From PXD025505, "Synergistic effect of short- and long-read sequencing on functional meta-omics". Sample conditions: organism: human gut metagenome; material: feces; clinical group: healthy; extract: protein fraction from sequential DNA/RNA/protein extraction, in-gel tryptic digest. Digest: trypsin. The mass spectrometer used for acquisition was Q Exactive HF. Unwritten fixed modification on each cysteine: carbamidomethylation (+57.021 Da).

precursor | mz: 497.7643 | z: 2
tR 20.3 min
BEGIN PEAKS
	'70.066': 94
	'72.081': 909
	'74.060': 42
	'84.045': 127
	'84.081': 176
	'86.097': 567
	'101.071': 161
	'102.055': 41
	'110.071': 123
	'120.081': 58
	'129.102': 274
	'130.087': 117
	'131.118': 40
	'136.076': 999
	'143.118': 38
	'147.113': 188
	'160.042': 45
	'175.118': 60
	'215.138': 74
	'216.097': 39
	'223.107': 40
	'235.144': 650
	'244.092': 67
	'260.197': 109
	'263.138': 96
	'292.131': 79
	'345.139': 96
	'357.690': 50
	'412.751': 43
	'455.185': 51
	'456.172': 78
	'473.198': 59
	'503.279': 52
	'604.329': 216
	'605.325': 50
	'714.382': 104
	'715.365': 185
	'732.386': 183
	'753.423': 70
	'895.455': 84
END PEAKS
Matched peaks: 147.113 y1 +K, 260.197 y2 +I, 503.279 y4 +NE, 604.329 y5 +T, 732.386 y6 +Q, 895.455 y7 +Y, 263.138 b2 +VY, 129.102 y1-H2O, 130.087 y1-NH3, 714.382 y6-H2O, 715.365 y6-NH3, 357.690 y6-H2O^2+, 235.144 a2, 216.097 internal TN, 244.092 internal NE, 292.131 internal YQ, 345.139 internal TNE, 473.198 internal QTNE, 72.081 V immonium, 74.060 T immonium, 84.045 E-H2O immonium, 84.081 K-NH3 immonium, 86.097 L/I immonium, 101.071 Q immonium, 102.055 E immonium, 136.076 Y immonium
Proposed sequence: VYQTNEIK, 99%
Modified residues: none
Theoretical neutral mass: 993.5131 Da
Share of listed intensity explained: 87%
Residues the ladder does not order: N5-E6